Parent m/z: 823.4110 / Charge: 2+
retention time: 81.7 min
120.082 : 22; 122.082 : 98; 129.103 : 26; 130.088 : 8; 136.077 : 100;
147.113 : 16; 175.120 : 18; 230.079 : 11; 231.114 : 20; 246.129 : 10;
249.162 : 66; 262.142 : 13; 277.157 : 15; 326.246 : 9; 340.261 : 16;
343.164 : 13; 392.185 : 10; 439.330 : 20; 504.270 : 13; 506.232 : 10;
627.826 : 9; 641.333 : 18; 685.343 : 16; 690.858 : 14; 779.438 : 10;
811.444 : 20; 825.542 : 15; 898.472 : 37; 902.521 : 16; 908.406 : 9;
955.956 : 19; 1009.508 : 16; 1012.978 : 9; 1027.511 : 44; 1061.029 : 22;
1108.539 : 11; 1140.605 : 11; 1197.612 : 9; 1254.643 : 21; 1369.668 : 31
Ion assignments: 147.113 is y1, 262.142 is y2, 504.270 is y4, 641.333 is y5, 811.444 is y7, 898.472 is y8, 1027.511 is y9, 1140.605 is y10, 1197.612 is y11, 1254.643 is y12, 627.826 is y12++, 1369.668 is y13, 685.343 is y13++, 277.157 is b2, 392.185 is b3, 506.232 is b5, 129.103 is y1-H2O, 130.088 is y1-NH3, 1009.508 is y9-H2O, 249.162 is a2, 230.079 is int(DGG), 343.164 is int(LDGG), 136.077 is imm Y
Putative peptide: YLDGGIESGLHELDK, 99%
Elemental formula: C72H112N18O26; Monoisotopic mass: 1644.7995 Da; Precursor mass error: +4.8 ppm; Stretches of unproven order: Y1-L2, G9-L10, E12-L13

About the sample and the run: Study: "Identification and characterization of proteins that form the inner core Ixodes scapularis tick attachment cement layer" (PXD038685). The study's record names Ixodes scapularis and Oryctolagus cuniculus. Experimental condition: extract: urea protein extract, trypsin digest. Digestion protease: trypsin. The measurements were made on Q Exactive HF.